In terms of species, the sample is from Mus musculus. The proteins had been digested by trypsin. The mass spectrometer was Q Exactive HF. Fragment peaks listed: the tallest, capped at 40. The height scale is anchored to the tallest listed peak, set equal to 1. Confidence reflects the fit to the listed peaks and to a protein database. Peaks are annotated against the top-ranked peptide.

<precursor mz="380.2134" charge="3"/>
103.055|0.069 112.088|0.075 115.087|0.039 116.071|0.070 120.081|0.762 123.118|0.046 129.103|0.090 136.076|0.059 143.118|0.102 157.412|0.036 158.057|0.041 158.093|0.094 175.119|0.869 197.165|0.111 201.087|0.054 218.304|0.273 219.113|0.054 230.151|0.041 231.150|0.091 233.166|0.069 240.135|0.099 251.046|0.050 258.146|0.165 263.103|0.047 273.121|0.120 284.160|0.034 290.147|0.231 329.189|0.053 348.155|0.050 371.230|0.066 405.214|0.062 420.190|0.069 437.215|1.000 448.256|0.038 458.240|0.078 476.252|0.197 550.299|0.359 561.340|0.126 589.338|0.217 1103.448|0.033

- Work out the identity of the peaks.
  112.088 [R-NH3 immonium], 120.081 [F immonium], 158.093 [y1-NH3], 175.119 [y1], 201.087 [int. EA], 219.113 [y3++], 230.151 [a2], 240.135 [b2-H2O], 258.146 [b2], 263.103 [int. FD], 273.121 [y2-NH3], 290.147 [y2], 348.155 [int. EAF], 420.190 [y3-NH3], 437.215 [y3], 448.256 [a4], 458.240 [b4-H2O], 476.252 [b4], 550.299 [y4], 561.340 [a5], 589.338 [b5]

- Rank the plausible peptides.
  #1 KEAFLLFDR (firm, 99%)

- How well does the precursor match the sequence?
  The calculated m/z comes out at 380.2134, for an error of +0.1 ppm.

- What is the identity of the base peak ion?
  m/z 437.215 is labelled y3, which refers to the last 3 residues (FDR), charge 1+.

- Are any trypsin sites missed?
  Missed after K1; count 1.